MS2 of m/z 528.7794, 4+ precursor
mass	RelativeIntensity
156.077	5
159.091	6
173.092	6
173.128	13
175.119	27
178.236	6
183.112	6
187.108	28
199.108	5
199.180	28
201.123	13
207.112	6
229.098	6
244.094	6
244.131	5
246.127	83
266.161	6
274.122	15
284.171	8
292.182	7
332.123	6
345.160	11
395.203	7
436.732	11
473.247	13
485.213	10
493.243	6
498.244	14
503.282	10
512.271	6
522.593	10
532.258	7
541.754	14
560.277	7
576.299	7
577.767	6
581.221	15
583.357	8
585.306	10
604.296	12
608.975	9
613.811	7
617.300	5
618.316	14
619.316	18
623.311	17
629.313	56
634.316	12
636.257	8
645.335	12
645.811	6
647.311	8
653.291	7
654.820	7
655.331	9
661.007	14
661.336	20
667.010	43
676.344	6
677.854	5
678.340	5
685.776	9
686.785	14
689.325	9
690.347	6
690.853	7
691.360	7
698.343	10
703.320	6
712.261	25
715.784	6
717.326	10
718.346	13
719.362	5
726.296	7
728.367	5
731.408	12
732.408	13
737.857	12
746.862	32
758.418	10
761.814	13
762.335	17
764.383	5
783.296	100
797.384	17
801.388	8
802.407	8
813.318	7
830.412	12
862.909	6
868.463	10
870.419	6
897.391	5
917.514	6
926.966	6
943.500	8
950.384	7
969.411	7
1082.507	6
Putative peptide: ILYRPDGQHDGKLFSTHK, probability 0.90
Formula: C95H146N28O27; Bonds covered: 8 of 17; From protein: Contactin-1 (Cntn1, P12960); Location: 944-961; Order not shown by the fragments: Y3-D6, G7-Q8, H9-D10, G11-K12, F14-T16, H17-K18
Fragment annotation: 199.180 -> a_2+ | 207.112 -> y_5+++ | 266.161 -> y_2-H2O+ | 284.171 -> y_2+ | 576.299 -> y_10-H2O++ | 585.306 -> y_10++ | 619.316 -> y_5+ | 629.313 -> y_16+++ | 667.010 -> y_17+++ | 677.854 -> y_12++ | 690.853 -> b_12++ | 691.360 -> b_12++ iso1 | 732.408 -> y_6+ | 758.418 -> b_6+ | 917.514 -> y_8+ | 943.500 -> b_8+

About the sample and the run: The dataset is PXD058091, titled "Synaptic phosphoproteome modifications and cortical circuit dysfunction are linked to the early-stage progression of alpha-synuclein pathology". Source species: Mus musculus. Recorded for this sample: strain: C57; material: sensorimotor cortex homogenate; treatment: alpha-synuclein preformed fibrils; time: 3 months post-injection; extract: phosphopeptide enrichment (PolyMAC). Cleaved with trypsin. Which instrument and fragmentation? Orbitrap Fusion Lumos and HCD.